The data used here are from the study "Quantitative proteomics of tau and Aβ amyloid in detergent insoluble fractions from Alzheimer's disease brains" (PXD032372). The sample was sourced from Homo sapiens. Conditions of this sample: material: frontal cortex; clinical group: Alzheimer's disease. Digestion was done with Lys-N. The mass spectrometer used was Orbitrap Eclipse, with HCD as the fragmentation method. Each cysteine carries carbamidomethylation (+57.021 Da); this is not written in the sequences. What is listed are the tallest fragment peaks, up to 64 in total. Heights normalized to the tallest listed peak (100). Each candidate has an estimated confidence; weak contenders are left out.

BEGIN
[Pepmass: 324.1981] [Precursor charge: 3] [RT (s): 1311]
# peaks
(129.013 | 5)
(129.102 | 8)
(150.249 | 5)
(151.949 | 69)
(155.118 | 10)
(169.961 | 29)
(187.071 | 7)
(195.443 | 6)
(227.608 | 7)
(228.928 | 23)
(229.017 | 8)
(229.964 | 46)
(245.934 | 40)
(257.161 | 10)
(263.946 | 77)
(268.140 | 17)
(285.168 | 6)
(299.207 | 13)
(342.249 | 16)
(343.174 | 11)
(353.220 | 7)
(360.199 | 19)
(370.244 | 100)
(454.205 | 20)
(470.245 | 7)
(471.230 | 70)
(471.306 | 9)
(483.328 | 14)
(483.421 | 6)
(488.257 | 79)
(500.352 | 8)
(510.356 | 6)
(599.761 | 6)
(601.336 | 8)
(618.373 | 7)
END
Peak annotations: 360.199 = y3, 488.257 = y4, 601.336 = y5, 299.207 = b3, 370.244 = b4, 483.328 = b5, 187.071 = y2-NH3, 343.174 = y3-NH3, 470.245 = y4-H2O, 471.230 = y4-NH3, 353.220 = b4-NH3, 342.249 = a4, 285.168 = int. QR
Potential peptides:
- KGLALQRQG - 99%
PTMs: none
Calculated monoisotopic mass: 969.5720 Da